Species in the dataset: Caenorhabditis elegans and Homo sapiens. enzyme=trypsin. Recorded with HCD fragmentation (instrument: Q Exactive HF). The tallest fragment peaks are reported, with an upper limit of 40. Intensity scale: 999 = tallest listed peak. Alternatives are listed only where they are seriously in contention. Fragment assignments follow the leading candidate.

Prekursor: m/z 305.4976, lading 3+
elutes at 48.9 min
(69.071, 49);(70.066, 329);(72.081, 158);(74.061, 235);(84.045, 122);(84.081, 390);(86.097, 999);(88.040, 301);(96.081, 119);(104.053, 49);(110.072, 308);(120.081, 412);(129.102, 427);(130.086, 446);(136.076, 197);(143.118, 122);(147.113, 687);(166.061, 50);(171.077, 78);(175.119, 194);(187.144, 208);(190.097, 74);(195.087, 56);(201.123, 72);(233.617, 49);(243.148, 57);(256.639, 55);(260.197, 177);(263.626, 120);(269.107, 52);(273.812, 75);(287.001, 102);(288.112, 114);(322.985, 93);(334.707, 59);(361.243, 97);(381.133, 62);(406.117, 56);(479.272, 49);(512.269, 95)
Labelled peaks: 74.061: y1++, 84.081: imm(K-NH3), 86.097: imm(L/I), 88.040: a1+, 104.053: imm(M), 110.072: imm(H), 129.102: y1-H2O+, 130.086: y1-NH3+, 147.113: y1+, 195.087: int. HG, 260.197: y2+, 269.107: int. MH, 334.707: y6++, 361.243: y3+
Sequences that fit:
  DMHGLTIK, very high
Modifications: none | Formula: C39H67N11O12S | Precursor mass error: +2.0 ppm | Share of listed intensity explained: 58% | Bond coverage: 4 of 7 | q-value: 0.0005 | Organism: Caenorhabditis elegans | Residues the ladder does not order: D1-M2, H3-L5